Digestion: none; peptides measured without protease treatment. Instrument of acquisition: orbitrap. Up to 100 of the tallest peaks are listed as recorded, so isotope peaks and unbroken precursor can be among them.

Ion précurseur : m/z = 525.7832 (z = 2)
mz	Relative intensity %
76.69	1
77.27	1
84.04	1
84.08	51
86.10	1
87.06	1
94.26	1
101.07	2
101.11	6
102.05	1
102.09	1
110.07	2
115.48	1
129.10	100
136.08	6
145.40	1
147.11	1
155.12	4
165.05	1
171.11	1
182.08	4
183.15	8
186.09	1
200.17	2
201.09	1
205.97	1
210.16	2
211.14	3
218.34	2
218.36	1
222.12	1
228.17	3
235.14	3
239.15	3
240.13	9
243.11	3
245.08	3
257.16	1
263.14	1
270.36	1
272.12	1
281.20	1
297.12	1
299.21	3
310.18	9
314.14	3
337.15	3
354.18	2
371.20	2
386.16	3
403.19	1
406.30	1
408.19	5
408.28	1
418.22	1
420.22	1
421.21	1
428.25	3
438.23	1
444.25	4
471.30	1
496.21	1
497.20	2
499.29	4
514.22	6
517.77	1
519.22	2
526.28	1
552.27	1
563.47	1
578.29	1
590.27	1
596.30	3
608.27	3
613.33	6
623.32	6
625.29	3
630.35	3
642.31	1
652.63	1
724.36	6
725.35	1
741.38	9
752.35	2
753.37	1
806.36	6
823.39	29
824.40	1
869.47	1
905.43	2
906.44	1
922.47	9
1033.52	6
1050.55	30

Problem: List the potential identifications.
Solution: KVAEANQKY, probability 0.99

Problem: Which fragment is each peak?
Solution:
imm. E-H2O	84.04
imm. K-NH3	84.08
imm. N	87.06
imm. Q	101.07
a1	101.11
imm. E	102.05
imm. Y	136.08
y1	182.08
a2	200.17
b2-H2O	210.16
b2-NH3	211.14
b2	228.17
internal AEA	272.12
b3-H2O	281.20
b3	299.21
y2	310.18
internal ANQ	314.14
b7^2	371.20
internal AEAN	386.16
y7-H2O^2	403.19
y3-H2O	420.22
y3-NH3	421.21
b4	428.25
y3	438.23
b5	499.29
y4	552.27
b6-NH3	596.30
b6	613.33
y5	623.32
b7-NH3	724.36
b7	741.38
y6	752.35
y7-NH3	806.36
y7	823.39
y7 M+1	824.40
b8	869.47
y8-NH3	905.43
y8-NH3 M+1	906.44
y8	922.47
precursor	1050.55

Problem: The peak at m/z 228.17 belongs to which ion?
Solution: That's b2 at m/z 228.17, in other words the first 2 residues (KV), charge 1+.

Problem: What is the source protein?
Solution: U4/U6 small nuclear ribonucleoprotein Prp31 (PRPF31, Q8WWY3), residues 471 to 479.

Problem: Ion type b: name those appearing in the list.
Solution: b2, b3, b4, b5, b6, b7 and b8.